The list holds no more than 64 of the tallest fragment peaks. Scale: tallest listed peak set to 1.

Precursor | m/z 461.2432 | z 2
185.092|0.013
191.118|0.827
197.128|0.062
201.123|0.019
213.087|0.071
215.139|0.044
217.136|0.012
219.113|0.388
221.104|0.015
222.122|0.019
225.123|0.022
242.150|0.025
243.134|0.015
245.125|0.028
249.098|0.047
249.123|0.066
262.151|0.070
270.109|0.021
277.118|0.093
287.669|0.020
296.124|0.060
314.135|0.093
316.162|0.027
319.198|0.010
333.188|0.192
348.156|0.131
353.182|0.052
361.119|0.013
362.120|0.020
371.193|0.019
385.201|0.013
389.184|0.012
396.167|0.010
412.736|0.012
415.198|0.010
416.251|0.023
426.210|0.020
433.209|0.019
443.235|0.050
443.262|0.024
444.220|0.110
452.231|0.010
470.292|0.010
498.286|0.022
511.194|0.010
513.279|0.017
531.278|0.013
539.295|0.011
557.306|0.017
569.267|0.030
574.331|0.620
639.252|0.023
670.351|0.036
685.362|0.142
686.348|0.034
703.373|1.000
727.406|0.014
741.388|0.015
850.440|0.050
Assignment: AFEIQASR [0.99]
Mods: none
Elemental formula: C40H64N12O13
Precursor mass error: +0.3 ppm
Bonds covered: 5 of 7
Source protein: GB1/RHD3-type G domain-containing protein (SEY1, G0RYQ1)
Residues: 374-381
Taxon: Chaetomium thermophilum
Residues the ladder does not order: I4-Q5, S7-R8
Annotation:
y(2) 262.151
y(3) 333.188
y(5) 574.331
y(5)(2+) 287.669
y(6) 703.373
y(7) 850.440
b(2) 219.113
b(3) 348.156
y(2)-NH3 245.125
y(3)-NH3 316.162
y(4)-H2O 443.235
y(4)-NH3 444.220
y(4)-H2O(2+) 222.122
y(5)-NH3 557.306
y(6)-H2O 685.362
y(6)-NH3 686.348
a(2) 191.118
int EI-CO 215.139
int EI-H2O 225.123
int IQ 242.150
int EI 243.134
int FE-CO 249.123
int FE 277.118
int EIQ-H2O 353.182
int EIQ 371.193

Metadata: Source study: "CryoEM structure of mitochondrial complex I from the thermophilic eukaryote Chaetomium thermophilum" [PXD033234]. The specimen is from Thermochaetoides thermophila. Proteins were subjected to digestion with trypsin. Tandem mass spectra were obtained on Orbitrap Fusion Lumos by means of HCD fragmentation.